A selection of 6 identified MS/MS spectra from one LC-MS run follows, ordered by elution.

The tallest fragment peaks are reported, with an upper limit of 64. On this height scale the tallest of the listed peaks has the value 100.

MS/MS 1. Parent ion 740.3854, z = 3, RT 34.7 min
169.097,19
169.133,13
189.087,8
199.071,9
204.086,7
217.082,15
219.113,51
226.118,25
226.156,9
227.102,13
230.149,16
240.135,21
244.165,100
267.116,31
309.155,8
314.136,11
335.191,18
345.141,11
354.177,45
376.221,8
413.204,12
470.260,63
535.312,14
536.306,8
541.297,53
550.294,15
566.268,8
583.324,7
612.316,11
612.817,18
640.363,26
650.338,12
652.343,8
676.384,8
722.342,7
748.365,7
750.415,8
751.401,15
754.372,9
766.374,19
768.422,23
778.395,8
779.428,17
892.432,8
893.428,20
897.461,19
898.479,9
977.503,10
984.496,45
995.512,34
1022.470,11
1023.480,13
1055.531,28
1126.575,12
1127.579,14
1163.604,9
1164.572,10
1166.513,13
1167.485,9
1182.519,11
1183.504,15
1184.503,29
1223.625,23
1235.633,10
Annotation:
244.165 → y2+
470.260 → y4+
541.297 → y5+
640.363 → y6+
768.422 → y7+
897.461 → y8+
984.496 → y9+
1055.531 → y10+
1126.575 → y11+
1223.625 → y12+
612.316 → y12++
230.149 → b2+
583.324 → b5+
995.512 → b9+
1163.604 → b11+
226.156 → y2-H2O+
750.415 → y7-H2O+
751.401 → y7-NH3+
977.503 → b9-H2O+
169.097 → internal PA
189.087 → internal SE-CO
199.071 → internal SE-H2O
217.082 → internal SE
226.118 → internal PQ
227.102 → internal EP
240.135 → internal PAA
314.136 → internal SEP
345.141 → internal SEQ
354.177 → internal PQQ
413.204 → internal PVSE
550.294 → internal PQQPV
612.817 → y12++ isotope
1127.579 → y11+ isotope
Candidate sequences:
#1 TKPQQPVSEPAASEQVAPEPK via the M+1 peak, 99%

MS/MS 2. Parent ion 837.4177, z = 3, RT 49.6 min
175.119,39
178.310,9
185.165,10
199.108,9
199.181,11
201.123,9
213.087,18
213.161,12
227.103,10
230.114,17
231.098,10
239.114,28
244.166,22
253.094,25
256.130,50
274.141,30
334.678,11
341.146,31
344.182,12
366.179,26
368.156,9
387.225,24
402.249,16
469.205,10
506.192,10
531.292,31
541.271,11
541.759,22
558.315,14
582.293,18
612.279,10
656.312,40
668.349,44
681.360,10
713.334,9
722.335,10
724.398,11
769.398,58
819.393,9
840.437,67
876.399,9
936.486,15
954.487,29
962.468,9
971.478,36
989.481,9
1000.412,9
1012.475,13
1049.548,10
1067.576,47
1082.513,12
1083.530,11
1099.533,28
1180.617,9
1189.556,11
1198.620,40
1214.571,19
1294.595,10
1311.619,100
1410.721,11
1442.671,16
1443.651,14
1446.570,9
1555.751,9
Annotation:
175.119 → y1+
402.249 → y3+
531.292 → y4+
668.349 → y5+
334.678 → y5++
769.398 → y6+
840.437 → y7+
971.478 → y8+
1099.533 → y9+
1214.571 → y10+
1311.619 → y11+
656.312 → y11++
1442.671 → y12+
1555.751 → y13+
1012.475 → y17++
274.141 → b3+
387.225 → b4+
724.398 → b7+
954.487 → b9+
1067.576 → b10+
1198.620 → b11+
1082.513 → y9-NH3+
541.271 → y9-H2O++
541.759 → y9-NH3++
1294.595 → y11-NH3+
256.130 → b3-H2O+
936.486 → b9-H2O+
1180.617 → b11-H2O+
185.165 → internal VL-CO
201.123 → internal VT
213.087 → internal PD
213.161 → internal VL
231.098 → internal TE
239.114 → internal TH
341.146 → internal PDQ
344.182 → internal TEL
366.179 → internal HEV
368.156 → internal HTE
469.205 → internal THTE
Candidate sequences:
#1 SSVLVTHTELMPDQMATHEVQR via the M+1 peak, 99%

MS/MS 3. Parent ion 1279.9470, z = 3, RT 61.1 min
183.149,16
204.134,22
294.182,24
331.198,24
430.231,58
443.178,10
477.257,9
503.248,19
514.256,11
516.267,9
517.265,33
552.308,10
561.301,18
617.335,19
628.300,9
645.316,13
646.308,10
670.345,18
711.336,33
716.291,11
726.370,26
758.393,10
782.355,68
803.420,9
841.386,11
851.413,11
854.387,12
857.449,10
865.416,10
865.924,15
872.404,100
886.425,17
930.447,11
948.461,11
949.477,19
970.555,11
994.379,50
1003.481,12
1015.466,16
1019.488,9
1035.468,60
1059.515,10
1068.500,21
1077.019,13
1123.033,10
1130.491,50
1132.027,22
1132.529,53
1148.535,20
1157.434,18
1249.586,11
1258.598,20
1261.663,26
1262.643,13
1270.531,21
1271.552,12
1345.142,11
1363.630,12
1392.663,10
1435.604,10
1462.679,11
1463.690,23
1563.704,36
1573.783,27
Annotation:
204.134 → y2+
430.231 → y4+
517.265 → y5+
646.308 → y6+
872.404 → y8+
1035.468 → y9+
1249.586 → y11+
1363.630 → y12+
1573.783 → y14+
851.413 → y15++
514.256 → b4+
670.345 → b6+
886.425 → b8+
1015.466 → b9+
1130.491 → b10+
1258.598 → b11+
1462.679 → b13+
865.416 → b16++
1003.481 → b18++
1132.027 → b20++
628.300 → y6-H2O+
854.387 → y8-H2O+
930.447 → b17-NH3++
1123.033 → b20-H2O++
1392.663 → b25-NH3++
443.178 → internal PEES
865.924 → b16++ isotope
1132.529 → b20++ isotope
1463.690 → b13+ isotope
Candidate sequences:
#1 RYGHGVSEEDKGFGPIFEEQPINTIYPEESPEGK via the M+2 peak, 95%

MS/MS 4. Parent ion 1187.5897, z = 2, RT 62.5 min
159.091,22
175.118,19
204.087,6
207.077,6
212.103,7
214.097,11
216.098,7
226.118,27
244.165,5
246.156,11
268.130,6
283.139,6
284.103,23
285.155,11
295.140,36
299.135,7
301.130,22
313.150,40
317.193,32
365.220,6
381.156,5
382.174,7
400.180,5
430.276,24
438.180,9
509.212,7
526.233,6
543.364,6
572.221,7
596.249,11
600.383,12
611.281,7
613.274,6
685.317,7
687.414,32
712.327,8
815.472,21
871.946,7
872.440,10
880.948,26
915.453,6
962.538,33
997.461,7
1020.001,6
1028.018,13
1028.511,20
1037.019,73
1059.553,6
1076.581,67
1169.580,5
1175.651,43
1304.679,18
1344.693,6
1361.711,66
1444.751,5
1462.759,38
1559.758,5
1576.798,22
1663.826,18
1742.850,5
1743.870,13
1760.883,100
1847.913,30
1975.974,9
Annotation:
175.118 → y1+
246.156 → y2+
317.193 → y3+
430.276 → y4+
543.364 → y5+
600.383 → y6+
687.414 → y7+
815.472 → y8+
962.538 → y9+
1076.581 → y10+
1175.651 → y11+
1304.679 → y12+
1361.711 → y13+
1462.759 → y14+
1576.798 → y15+
1663.826 → y16+
1760.883 → y17+
880.948 → y17++
1847.913 → y18+
1975.974 → y20+
1037.019 → y21++
301.130 → b2+
526.233 → b5+
613.274 → b6+
1059.553 → y10-NH3+
1344.693 → y13-NH3+
1444.751 → y14-H2O+
1559.758 → y15-NH3+
1743.870 → y17-NH3+
871.946 → y17-H2O++
872.440 → y17-NH3++
915.453 → y18-H2O++
1028.018 → y21-H2O++
1028.511 → y21-NH3++
284.103 → b2-NH3+
381.156 → b3-NH3+
438.180 → b4-NH3+
509.212 → b5-NH3+
596.249 → b6-NH3+
212.103 → internal NP
216.098 → internal NT
226.118 → internal PGA
299.135 → internal PSN
313.150 → internal PGAS
400.180 → internal PSNT
159.091 → imm W
Candidate sequences:
#1 WNPGASPSNTGEVNFQSGIIAAR via the M+1 peak, 99%

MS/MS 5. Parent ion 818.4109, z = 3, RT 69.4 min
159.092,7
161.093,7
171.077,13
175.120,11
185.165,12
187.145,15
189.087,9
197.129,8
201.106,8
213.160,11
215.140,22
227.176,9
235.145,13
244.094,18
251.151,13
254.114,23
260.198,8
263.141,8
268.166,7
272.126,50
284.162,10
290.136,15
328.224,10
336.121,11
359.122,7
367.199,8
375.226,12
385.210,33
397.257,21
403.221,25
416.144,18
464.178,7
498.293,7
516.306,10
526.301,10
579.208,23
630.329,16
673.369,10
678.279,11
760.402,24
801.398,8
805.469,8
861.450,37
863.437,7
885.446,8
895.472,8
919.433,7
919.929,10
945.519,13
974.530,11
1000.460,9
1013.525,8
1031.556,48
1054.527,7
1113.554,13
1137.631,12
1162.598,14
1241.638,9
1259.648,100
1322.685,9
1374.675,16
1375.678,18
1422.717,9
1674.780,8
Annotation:
260.198 → y2+
397.257 → y3+
526.301 → y4+
673.369 → y5+
760.402 → y6+
861.450 → y7+
974.530 → y8+
1031.556 → y9+
1162.598 → y10+
1259.648 → y11+
630.329 → y11++
1374.675 → y12+
1674.780 → y15+
919.433 → y16++
189.087 → b2+
290.136 → b3+
403.221 → b4+
516.306 → b5+
1241.638 → y11-H2O+
171.077 → b2-H2O+
272.126 → b3-H2O+
385.210 → b4-H2O+
498.293 → b5-H2O+
161.093 → a2+
375.226 → a4+
185.165 → internal IV-CO
187.145 → internal TL-CO
197.129 → internal TL-H2O
213.160 → internal IV
215.140 → internal TL
227.176 → internal LI
235.145 → internal VY-CO
244.094 → internal DQ
251.151 → internal HL
263.141 → internal VY
328.224 → internal TLI
336.121 → internal YGD
359.122 → internal DQD
416.144 → internal GDQD
464.178 → internal YGDQ
919.929 → y16++ isotope
1375.678 → y12+ isotope
Candidate sequences:
#1 TSTLIVYGDQDPMGLTSFEHLK via the M+1 peak, 99%

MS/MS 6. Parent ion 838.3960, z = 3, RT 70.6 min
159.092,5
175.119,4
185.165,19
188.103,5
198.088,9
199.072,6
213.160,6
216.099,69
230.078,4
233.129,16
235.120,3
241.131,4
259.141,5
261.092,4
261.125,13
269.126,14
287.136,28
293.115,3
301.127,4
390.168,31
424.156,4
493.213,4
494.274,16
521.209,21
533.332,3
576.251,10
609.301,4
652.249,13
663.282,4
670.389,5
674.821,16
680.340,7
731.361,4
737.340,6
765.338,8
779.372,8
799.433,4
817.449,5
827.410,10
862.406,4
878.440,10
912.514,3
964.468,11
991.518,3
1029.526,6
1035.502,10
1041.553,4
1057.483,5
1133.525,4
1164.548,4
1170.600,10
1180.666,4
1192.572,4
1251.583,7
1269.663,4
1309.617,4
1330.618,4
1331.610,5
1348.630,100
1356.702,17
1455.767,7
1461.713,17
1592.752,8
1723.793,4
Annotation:
175.119 → y1+
494.274 → y4+
609.301 → y5+
680.340 → y6+
827.410 → y7+
964.468 → y8+
1035.502 → y9+
1251.583 → y11+
674.821 → y12++
1461.713 → y13+
731.361 → y13++
1592.752 → y14+
1723.793 → y15+
862.406 → y15++
216.099 → b2+
287.136 → b3+
1164.548 → b10+
1348.630 → b12+
198.088 → b2-H2O+
199.072 → b2-NH3+
269.126 → b3-H2O+
1330.618 → b12-H2O+
1331.610 → b12-NH3+
188.103 → a2+
259.141 → a3+
233.129 → internal PY-CO
261.092 → internal EM
261.125 → internal PY
293.115 → internal YE
390.168 → internal PYE
424.156 → internal YEM
521.209 → internal PYEM
652.249 → internal PYEMM
765.338 → internal PYEMML
Candidate sequences:
#1 NTALPYEMMLPSEAHFADYVGR via the M+1 peak, 99%

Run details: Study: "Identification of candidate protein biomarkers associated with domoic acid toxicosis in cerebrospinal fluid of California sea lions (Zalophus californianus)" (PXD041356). Material from Zalophus californianus was analysed. Recorded for this sample: material: cerebrospinal fluid; setting: stranded animals in rehabilitation, collected post-mortem. Enzyme used for proteolysis: trypsin. Tandem mass spectra were obtained on Orbitrap Fusion Lumos.